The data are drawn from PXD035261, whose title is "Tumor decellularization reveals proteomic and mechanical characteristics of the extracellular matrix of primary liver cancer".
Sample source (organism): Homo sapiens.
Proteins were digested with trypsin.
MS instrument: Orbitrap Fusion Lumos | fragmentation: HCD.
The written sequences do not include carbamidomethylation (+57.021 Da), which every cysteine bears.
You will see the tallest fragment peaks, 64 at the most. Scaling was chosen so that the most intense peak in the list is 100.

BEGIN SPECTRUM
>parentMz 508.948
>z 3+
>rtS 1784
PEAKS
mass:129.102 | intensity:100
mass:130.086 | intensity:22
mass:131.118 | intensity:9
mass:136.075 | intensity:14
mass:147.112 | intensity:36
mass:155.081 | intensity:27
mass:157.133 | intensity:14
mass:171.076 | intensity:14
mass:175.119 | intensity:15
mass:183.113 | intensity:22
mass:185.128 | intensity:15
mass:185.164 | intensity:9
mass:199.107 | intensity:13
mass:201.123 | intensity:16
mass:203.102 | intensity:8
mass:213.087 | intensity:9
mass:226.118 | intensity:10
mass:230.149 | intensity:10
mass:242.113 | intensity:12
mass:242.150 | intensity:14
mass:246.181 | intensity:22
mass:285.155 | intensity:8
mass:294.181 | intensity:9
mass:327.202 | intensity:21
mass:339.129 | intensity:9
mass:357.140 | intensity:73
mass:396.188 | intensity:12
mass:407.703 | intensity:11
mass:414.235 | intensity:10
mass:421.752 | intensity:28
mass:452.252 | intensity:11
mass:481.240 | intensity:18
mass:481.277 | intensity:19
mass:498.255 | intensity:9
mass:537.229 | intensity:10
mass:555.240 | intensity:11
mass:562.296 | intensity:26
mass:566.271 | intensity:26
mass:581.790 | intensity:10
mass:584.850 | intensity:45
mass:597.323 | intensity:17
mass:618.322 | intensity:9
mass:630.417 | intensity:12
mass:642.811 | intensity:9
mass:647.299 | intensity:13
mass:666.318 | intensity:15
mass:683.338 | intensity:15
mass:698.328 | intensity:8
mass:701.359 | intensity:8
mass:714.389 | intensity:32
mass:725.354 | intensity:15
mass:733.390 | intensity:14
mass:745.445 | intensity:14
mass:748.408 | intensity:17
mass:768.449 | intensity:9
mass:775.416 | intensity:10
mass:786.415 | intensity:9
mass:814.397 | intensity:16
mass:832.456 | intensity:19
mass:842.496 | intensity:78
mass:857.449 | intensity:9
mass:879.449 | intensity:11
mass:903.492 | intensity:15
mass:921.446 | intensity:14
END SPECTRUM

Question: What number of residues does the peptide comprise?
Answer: Residue count: 15.

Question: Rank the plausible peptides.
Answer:
  PGSDPTKPDATLVVK (99%)

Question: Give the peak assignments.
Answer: 129.102 = y1-H2O, 842.496 = y8, 357.140 = b4, 584.850 = y11(2+), 147.112 = y1, 714.389 = y14(2+), 421.752 = y8(2+), 155.081 = b2, 246.181 = y2, 130.086 = y1-NH3, 327.202 = internal PTK, 597.323 = internal PDATLV, 683.338 = b7, 745.445 = y7, 199.107 = internal PT, 630.417 = y6, 242.113 = b3, 555.240 = b6, 537.229 = b6-H2O, 581.790 = b12-H2O(2+), 230.149 = internal TK, 213.087 = internal DP, 498.255 = internal PDATL, 339.129 = b4-H2O

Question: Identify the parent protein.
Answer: Inter-alpha-trypsin inhibitor heavy chain H3 (ITIH3, Q06033), residues 826 to 840.

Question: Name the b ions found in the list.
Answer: b2, b3, b4, b6 and b7.

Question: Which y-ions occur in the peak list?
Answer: y1, y2, y6, y7, y8, y11 and y14.

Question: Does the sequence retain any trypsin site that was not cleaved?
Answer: Missed sites: 0.